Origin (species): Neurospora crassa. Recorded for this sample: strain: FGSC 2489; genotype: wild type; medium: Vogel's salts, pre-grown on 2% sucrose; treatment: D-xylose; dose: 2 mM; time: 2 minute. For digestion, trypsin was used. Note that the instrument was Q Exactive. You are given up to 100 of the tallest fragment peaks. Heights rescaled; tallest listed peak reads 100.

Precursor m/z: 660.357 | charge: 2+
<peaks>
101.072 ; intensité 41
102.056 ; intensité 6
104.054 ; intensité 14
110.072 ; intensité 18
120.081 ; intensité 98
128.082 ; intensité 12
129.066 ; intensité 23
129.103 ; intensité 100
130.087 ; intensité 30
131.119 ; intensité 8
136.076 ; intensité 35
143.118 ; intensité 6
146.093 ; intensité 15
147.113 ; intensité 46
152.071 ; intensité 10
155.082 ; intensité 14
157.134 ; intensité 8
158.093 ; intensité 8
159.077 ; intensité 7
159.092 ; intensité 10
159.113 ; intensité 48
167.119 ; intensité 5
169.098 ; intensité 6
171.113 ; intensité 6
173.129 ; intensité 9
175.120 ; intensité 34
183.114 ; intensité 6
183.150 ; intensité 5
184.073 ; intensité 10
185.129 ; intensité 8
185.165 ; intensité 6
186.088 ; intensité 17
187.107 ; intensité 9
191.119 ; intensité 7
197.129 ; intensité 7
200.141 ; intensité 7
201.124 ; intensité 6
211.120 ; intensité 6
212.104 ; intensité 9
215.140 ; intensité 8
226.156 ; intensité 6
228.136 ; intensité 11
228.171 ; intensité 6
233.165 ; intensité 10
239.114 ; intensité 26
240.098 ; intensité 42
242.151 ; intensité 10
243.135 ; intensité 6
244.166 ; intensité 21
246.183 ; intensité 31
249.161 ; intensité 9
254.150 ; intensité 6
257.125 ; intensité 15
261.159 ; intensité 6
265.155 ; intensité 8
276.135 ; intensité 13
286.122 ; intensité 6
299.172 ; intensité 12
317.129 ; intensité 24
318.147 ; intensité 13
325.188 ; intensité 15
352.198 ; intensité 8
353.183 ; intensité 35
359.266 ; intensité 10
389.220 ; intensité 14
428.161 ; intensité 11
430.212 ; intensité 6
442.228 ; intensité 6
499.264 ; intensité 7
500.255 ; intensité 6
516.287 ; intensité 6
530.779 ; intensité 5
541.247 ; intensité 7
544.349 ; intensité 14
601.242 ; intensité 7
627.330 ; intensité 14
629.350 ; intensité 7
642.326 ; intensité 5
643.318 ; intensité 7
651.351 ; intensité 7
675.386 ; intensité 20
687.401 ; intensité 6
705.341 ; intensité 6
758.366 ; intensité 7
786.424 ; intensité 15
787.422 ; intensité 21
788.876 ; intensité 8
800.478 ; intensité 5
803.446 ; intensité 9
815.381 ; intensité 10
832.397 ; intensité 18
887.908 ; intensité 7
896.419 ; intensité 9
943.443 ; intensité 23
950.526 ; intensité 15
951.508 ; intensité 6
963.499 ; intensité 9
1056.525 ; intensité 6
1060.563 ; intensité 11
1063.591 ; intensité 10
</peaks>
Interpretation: QQLFQMGQIVK
Probability correct: 90%
Modified residues: none | Theoretical neutral mass: 1318.7067 Da | Intensity explained: 50% | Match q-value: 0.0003 | Source protein: DUF1750-domain-containing protein (NCU03101, Q7SFZ3) | Neutral mass: 1318.699 Da
Fragment assignments:
147.11 → y1
246.18 → y2
359.27 → y3
544.35 → y5
675.39 → y6
803.45 → y7
950.53 → y8
1063.59 → y9
257.13 → b2
129.10 → y1-H2O
130.09 → y1-NH3
228.17 → y2-H2O
786.42 → y7-NH3
239.11 → b2-H2O
240.10 → b2-NH3
352.20 → b3-H2O
353.18 → b3-NH3
499.26 → b4-H2O
500.26 → b4-NH3
627.33 → b5-H2O
758.37 → b6-H2O
815.38 → b7-H2O
943.44 → b8-H2O
1056.53 → b9-H2O
101.07 → a1
651.35 → p-H2O(2+)
299.17 → internal GQI
317.13 → internal QMG
389.22 → internal QLF
430.21 → internal MGQI
104.05 → Imm-M
120.08 → Imm-F